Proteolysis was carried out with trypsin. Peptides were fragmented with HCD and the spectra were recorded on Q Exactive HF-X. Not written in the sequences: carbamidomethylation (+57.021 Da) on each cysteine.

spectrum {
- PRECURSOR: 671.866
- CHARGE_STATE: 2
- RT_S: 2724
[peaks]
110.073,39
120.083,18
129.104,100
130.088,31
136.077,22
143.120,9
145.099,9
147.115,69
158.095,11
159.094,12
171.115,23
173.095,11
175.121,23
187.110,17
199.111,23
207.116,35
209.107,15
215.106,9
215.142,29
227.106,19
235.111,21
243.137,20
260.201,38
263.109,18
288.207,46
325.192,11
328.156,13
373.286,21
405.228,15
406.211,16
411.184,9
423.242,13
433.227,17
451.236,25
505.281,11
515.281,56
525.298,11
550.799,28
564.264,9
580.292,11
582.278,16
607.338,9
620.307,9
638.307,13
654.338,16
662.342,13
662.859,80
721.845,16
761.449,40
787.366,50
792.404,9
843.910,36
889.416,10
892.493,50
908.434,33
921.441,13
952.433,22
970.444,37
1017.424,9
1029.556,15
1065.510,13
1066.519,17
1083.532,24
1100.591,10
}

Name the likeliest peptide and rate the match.
1. ELAHMTATDILK [99%]

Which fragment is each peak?
110.073 imm(H), 129.104 y1-H2O, 130.088 y1-NH3, 145.099 int. TA-CO, 147.115 y1, 173.095 int. TA, 209.107 int. AH, 215.142 a2, 243.137 b2, 260.201 y2, 373.286 y3, 423.242 a4, 433.227 b4-H2O, 451.236 b4, 515.281 y9(2+), 550.799 y10(2+), 564.264 b5-H2O, 582.278 b5, 607.338 y11(2+), 662.859 parent-H2O(2+), 761.449 y7, 892.493 y8, 952.433 b9-H2O, 970.444 b9, 1029.556 y9, 1065.510 b10-H2O, 1066.519 b10-H2O M+1, 1083.532 b10, 1100.591 y10

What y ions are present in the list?
y1, y2, y3, y7, y8, y9, y10 and y11.

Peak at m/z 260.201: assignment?
The ion y2 gives the peak at m/z 260.201; it corresponds to the last 2 residues (LK), charge 1+.